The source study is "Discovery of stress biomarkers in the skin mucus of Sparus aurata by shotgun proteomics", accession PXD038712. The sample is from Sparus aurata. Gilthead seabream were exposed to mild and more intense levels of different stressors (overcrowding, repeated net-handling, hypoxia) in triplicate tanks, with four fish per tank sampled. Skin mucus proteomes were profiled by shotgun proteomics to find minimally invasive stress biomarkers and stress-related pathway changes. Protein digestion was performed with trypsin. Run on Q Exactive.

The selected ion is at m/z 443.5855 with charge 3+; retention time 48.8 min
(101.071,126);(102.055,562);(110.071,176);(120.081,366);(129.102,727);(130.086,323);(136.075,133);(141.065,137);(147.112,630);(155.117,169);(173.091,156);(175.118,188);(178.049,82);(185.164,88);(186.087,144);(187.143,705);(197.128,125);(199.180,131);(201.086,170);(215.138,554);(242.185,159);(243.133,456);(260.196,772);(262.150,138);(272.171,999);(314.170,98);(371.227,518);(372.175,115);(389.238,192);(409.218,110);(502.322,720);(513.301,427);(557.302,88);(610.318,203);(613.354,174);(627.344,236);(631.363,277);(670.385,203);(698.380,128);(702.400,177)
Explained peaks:
mz,ion
147.112,y1
260.196,y2
389.238,y3
502.322,y4
631.363,y5
702.400,y6
242.185,b2
371.227,b3
513.301,b5
627.344,b6
698.380,b7
129.102,y1-H2O
130.086,y1-NH3
613.354,y5-H2O
610.318,b6-NH3
670.385,a7
173.091,int. EA-CO
186.087,int. AN
201.086,int. EA
215.138,int. LE-CO
243.133,int. LE
314.170,int. LEA
372.175,int. ELE
102.055,imm(E)
Best match: KLEAANAELELK, confident
Mass error: -0.0 ppm | Matched intensity: 68% | Cleavages seen: 9 of 11 | Measured neutral mass: 1327.735 Da